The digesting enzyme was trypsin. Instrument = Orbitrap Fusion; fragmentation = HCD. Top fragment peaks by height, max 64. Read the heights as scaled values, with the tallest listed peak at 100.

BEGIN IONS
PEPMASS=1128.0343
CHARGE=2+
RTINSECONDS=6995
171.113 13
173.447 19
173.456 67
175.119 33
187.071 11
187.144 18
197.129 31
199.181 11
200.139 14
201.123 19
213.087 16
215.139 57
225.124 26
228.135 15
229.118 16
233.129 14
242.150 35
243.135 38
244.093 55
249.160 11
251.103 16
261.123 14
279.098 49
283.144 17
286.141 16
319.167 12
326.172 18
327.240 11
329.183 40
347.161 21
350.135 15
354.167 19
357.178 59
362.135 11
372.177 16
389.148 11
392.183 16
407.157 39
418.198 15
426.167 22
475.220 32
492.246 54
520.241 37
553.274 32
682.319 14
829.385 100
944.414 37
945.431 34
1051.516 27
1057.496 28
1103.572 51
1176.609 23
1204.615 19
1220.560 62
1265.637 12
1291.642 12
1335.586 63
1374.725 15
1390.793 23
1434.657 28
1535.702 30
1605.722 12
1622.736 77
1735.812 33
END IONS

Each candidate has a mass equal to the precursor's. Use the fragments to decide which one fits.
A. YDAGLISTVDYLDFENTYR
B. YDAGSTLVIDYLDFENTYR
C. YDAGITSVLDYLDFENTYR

Final answer: A, YDAGLISTVDYLDFENTYR. Matched b and y ion counts: 16 for A, 11 for B and 13 for C.

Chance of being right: 99%
Interpreted peaks:
175.119	y1
242.150	int. AGL
244.093	int. DAG
251.103	a2
279.098	b2
350.135	b3
357.178	int. DAGL
389.148	b4-H2O
392.183	int. DYL
407.157	b4
492.246	a5
520.241	b5
553.274	y4
682.319	y5
829.385	y6
944.414	y7
1057.496	y8
1220.560	y9
1335.586	y10
1434.657	y11
1535.702	y12
1605.722	y13-NH3
1622.736	y13
1735.812	y14